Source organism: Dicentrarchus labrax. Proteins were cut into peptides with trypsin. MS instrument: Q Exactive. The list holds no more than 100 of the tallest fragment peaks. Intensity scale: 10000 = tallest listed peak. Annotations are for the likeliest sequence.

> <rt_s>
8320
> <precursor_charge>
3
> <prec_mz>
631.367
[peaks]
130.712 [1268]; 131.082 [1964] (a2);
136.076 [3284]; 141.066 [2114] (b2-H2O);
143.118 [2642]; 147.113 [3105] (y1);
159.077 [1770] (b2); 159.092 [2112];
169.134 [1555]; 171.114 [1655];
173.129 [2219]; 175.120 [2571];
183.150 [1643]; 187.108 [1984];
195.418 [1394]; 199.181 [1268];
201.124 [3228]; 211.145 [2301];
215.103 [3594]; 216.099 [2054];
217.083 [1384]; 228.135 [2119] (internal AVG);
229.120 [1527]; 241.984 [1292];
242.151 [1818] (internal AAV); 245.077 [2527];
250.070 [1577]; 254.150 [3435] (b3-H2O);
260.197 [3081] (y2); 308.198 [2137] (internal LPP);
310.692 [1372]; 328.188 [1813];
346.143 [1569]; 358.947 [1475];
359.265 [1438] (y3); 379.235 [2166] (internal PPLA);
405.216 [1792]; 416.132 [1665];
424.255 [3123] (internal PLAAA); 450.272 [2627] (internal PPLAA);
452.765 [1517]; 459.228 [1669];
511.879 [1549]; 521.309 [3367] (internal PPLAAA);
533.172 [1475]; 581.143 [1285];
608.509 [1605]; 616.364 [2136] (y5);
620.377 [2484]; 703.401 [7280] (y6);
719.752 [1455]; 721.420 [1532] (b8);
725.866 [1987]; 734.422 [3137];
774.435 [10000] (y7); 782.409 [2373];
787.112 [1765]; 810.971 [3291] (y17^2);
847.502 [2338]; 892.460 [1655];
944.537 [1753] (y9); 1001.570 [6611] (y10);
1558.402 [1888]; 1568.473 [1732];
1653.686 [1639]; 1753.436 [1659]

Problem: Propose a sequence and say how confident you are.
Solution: GTLPPLAAAVGGLASQEVLK (99%)

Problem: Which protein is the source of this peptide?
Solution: Ubiquitin-like modifier-activating enzyme 6 (uba6, A0A8P4KQN2), residues 376 to 395.

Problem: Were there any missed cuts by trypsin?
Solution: Count: 0.

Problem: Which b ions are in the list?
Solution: b2 and b8.